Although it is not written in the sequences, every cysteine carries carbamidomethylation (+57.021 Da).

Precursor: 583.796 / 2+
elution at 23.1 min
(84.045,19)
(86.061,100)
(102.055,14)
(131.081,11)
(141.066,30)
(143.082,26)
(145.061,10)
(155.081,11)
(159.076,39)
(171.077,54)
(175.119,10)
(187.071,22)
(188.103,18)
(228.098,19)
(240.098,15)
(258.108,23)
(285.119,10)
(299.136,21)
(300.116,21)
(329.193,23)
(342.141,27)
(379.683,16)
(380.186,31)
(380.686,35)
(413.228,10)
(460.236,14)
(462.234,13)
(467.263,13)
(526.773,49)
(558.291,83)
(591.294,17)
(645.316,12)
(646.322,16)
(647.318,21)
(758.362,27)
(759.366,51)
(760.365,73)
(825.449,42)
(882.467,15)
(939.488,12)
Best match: GGP[+15.9949]GGPGLP[+15.9949]GP[+15.9949]AGK
Estimated confidence: possible, 40%
Also possible: another sequence or form [possible, 60%]
Precursor neutral mass: 1165.577 Da
Peak annotations: 558.291 is y6+, 825.449 is y9+, 413.228 is y9++, 882.467 is y10+, 939.488 is y11+, 526.773 is y12++, 228.098 is b3+, 285.119 is b4+, 342.141 is b5+, 591.294 is b8-H2O+, 299.136 is int(GP[+15.9949]AG)

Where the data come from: Source species: Mus musculus. Conditions of this sample: strain: C57BL/6J; genotype: wild type; material: peritoneum; site: distant wound; treatment: surface matrix labeling with NHS-biotin and distant injury; time: 24 hours post injury; extract: streptavidin pulldown of biotin-labeled matrix. The sample was digested using trypsin. How were the spectra acquired? On Q Exactive HF, using HCD.